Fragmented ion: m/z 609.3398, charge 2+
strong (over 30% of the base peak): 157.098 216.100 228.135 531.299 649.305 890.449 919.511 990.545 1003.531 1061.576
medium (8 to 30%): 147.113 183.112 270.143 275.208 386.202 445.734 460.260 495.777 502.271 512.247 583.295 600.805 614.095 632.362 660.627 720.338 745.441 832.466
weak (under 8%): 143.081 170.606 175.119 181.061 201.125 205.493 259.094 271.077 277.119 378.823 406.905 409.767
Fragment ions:
| m/z | ion |
|---|---|
| 147.11 | y1 |
| 275.21 | y2 |
| 632.36 | y5 |
| 745.44 | y6 |
| 832.47 | y7 |
| 919.51 | y8 |
| 460.26 | y8^2+ |
| 990.55 | y9 |
| 495.78 | y9^2+ |
| 1061.58 | y10 |
| 531.30 | y10^2+ |
| 157.10 | b2 |
| 228.14 | b3 |
| 386.20 | b5 |
| 143.08 | int AA |
| 183.11 | int SL-18 |
| 201.13 | int SL |
| 259.09 | int EE |
Possible peptides:
  GVAASSLEEVKK (prob. 0.99)
PTMs: none
Molecular formula: C52H92N14O19
Monoisotopic mass: 1216.6663 Da
Mass error: -1.0 ppm
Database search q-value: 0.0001
Neutral mass: 1216.665 Da
Probable co-eluting peptide: SQLGLAHSYSR, charge 2, m/z 609.81; its peaks: y1 175.12, b2 216.10, y4 512.25, y5 649.31, y6 720.34, y8 890.45, y9 1003.53

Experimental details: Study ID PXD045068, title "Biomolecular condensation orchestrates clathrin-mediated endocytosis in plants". The sample analysed here came from Arabidopsis thaliana. Sample conditions: strain: PSB-D; material: cell suspension culture. For digestion, trypsin was used. Spectra from Q Exactive.